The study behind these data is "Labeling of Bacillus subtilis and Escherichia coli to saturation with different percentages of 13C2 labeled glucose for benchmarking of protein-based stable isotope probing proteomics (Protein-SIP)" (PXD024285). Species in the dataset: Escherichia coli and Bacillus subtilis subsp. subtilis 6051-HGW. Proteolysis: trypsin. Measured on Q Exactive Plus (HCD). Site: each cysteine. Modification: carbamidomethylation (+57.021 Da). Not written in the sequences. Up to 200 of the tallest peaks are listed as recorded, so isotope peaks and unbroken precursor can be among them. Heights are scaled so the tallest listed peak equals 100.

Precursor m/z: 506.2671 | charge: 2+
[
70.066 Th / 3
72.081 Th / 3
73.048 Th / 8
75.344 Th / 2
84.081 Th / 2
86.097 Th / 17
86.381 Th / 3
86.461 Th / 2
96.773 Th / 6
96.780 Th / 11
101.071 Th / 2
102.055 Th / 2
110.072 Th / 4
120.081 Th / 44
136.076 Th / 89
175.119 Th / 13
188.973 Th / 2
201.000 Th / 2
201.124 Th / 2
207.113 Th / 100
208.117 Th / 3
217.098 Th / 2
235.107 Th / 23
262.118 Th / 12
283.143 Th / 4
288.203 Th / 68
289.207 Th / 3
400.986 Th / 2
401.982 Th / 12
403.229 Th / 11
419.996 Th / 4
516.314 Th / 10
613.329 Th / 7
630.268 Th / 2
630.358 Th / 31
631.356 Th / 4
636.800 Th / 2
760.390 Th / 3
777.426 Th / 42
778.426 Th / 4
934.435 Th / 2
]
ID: AYFNIDLR (99%)
Formula: C47H70N12O13
Calculated monoisotopic mass: 1010.5185 Da
Precursor error: +1.1 ppm
Intensity explained: 85%
Source protein: tRNA nuclease WapA (wapA, Q07833)
Residues: 1376-1383
Species: Bacillus subtilis
Annotated peaks: L/I immonium = 86.097, F immonium = 120.081, Y immonium = 136.076, y(1) = 175.119, a(2) = 207.113, a(2) M+1 = 208.117, b(2)-H2O = 217.098, b(2) = 235.107, internal FN = 262.118, y(2) = 288.203, y(2) M+1 = 289.207, y(3) = 403.229, y(4) = 516.314, y(5)-NH3 = 613.329, y(5) = 630.358, y(5) M+1 = 631.356, y(6) = 777.426, y(6) M+1 = 778.426